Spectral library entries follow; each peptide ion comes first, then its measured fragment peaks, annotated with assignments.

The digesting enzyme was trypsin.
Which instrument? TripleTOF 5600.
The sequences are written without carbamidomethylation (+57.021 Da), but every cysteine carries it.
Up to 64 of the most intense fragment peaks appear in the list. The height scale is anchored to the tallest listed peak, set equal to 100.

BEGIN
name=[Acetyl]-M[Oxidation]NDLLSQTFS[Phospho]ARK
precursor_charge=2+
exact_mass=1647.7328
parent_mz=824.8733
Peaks
138.054 (I=1)
190.051 (I=6) <b1>
230.075 (I=2)
303.213 (I=1) <y2>
315.174 (I=1)
343.163 (I=4) <internal-NDL>
355.126 (I=5) <b3-CH4SO>
374.249 (I=2) <y3>
400.234 (I=1)
401.235 (I=2)
402.098 (I=1) <b3-NH3>
418.242 (I=4)
419.122 (I=16) <b3>
421.254 (I=3)
443.273 (I=2) <y4-H3PO4>
468.210 (I=2) <b4-CH4SO>
532.205 (I=10) <b4>
541.247 (I=1) <y4>
590.339 (I=5) <y5-H3PO4>
645.301 (I=2)
673.362 (I=1)
681.364 (I=2) <y12-H3PO4++>
691.386 (I=7) <y6-H3PO4>
766.895 (I=2)
767.383 (I=2)
778.382 (I=3)
789.367 (I=2) <y6>
802.411 (I=2)
819.453 (I=3) <y7-H3PO4>
822.196 (I=1)
888.456 (I=1)
889.459 (I=2)
891.477 (I=2)
906.476 (I=21) <y8-H3PO4>
907.488 (I=4)
1001.542 (I=2)
1004.457 (I=6) <y8>
1019.564 (I=12) <y9-H3PO4>
1117.534 (I=3) <y9>
1132.636 (I=1)
1132.649 (I=4) <y10-H3PO4>
1230.632 (I=1) <y10>
1361.729 (I=3) <y12-H3PO4>
1468.764 (I=2)
1486.765 (I=8)
1550.763 (I=51)
1584.737 (I=2)
1630.737 (I=2)
1648.736 (I=100) <prec>
END
Confidence in the match: 99%